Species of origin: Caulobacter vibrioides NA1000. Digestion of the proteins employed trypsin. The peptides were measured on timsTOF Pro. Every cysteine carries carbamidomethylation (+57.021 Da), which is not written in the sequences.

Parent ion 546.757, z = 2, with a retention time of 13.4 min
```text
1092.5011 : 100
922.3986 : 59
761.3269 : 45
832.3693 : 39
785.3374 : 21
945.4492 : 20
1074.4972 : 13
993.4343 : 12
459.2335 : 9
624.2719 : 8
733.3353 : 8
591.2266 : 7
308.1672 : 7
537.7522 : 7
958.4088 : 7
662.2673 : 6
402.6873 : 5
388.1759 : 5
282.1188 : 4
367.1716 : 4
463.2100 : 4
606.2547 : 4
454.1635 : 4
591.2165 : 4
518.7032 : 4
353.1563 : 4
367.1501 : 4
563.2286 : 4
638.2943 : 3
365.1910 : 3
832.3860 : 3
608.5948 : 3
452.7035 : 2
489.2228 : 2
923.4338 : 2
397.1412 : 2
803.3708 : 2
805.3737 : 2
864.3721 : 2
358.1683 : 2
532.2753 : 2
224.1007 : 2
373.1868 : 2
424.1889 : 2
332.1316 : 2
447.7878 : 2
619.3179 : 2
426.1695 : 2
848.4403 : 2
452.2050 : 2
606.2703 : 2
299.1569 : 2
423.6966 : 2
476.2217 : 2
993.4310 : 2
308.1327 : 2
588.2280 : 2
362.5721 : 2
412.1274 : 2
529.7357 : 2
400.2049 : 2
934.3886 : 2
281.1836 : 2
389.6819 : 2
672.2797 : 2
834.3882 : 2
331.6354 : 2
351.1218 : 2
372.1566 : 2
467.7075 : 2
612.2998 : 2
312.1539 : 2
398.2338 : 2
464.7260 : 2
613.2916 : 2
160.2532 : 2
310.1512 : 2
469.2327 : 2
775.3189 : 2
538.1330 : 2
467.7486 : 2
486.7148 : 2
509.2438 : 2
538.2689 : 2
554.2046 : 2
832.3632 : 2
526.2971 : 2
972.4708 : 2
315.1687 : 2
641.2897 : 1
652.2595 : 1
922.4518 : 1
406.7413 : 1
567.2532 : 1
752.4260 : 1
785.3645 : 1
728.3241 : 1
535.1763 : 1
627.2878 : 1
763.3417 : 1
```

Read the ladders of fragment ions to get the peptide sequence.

Since the precursor at m/z 546.757 has charge 2+, its neutral mass is 1091.499 Da.

y ions: C-terminus first, starting mass water plus a proton (19.018):
y? 469.2327: +450.2149 = a gap of unknown composition
y? 613.2916: +144.0589 = possibly G + S
y? 728.3241: +115.0325 = D
y? 785.3374: +57.0133 = G
y? 922.3986: +137.0612 = H
y? 993.4343: +71.0357 = A
Last y -> MH+ (whole peptide): 99.07 = V

From the N-terminus, the b series, with one proton (1.007) as its origin:
b? 308.1672: +307.1599 = a gap of unknown composition
b? 365.1910: +57.0238 = G
b? 567.2532: +202.0622 = possibly A + M, or D + S
b? 624.2719: +57.0187 = G
b? 761.3269: +137.0550 = H
b? 832.3693: +71.0424 = A
b? 945.4492: +113.0799 = L/I
MH+ less water exceeds the last b ion by 129.05, corresponding to E

Given the precursor mass, the b ion at 567.2532 and the y ion at 613.2916 break bonds that are 87.03 apart: S

The peptide VAHGDSGHALE is the match, with a theoretical mass of 1091.500 Da. The ladders do not distinguish L from I.

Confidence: firm
Interpreted peaks: {"precursor": 1092.50, "y9": 922.40, "b8": 761.33, "b9": 832.37, "y8": 785.34, "b10": 945.45, "y10": 993.43, "b7": 624.27, "a8": 733.34, "b3": 308.17, "precursor-H2O^2": 537.75, "internal-SGH": 282.12, "internal-SGHA": 353.16, "b4": 365.19, "y9-H2O^2": 452.70, "y6": 613.29, "y4": 469.23, "b6": 567.25, "y7": 728.32}